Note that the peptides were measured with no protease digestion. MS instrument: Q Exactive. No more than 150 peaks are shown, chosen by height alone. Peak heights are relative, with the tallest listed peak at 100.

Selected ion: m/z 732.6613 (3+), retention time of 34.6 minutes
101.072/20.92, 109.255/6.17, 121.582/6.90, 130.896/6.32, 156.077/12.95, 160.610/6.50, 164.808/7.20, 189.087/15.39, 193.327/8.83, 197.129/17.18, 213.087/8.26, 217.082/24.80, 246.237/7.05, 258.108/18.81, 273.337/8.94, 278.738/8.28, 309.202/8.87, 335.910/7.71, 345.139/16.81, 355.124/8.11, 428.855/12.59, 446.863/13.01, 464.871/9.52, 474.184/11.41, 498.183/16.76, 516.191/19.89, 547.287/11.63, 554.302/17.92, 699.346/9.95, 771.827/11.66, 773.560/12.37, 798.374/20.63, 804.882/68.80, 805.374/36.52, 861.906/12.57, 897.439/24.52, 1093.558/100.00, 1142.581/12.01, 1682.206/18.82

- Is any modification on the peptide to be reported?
  No, none to report.

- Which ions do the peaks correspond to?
  156.077 y1
554.302 y4
798.374 y6
897.439 y7
1093.558 y9
547.287 y9(2+)
804.882 y14(2+)
861.906 y15(2+)
217.082 b2
345.139 b3
474.184 b4
189.087 a2
197.129 internal-PV
213.087 internal-PD
258.108 internal-EQ
516.191 internal-PDSSE
101.072 Imm-Q

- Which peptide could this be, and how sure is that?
  SEQENPDSSEPVVEDERLH
Chance of being right: 99%
Runners-up: none

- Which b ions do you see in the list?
  b2, b3 and b4.